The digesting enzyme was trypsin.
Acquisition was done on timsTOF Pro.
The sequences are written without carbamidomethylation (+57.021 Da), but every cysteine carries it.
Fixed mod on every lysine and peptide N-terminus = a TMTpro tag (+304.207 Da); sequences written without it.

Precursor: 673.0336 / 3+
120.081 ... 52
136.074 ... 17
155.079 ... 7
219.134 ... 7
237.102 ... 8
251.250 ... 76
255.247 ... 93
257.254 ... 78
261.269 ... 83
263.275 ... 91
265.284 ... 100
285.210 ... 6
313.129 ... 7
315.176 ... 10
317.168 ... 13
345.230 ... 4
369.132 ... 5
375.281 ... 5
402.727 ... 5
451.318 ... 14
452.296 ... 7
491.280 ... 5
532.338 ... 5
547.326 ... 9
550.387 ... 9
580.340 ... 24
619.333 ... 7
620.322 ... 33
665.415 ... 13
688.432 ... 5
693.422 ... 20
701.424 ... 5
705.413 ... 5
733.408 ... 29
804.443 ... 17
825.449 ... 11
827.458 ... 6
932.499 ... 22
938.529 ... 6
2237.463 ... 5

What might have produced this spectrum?
1) EGEIAQFLCDVK - 99%

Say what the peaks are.
y1: 451.318
y2: 550.387
y3: 665.415
y4: 825.449
y5: 938.529
b2: 491.280
b3: 620.322
b4: 733.408
b5: 804.443
b6: 932.499
a4: 705.413
F immonium: 120.081

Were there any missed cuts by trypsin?
Missed sites: 0.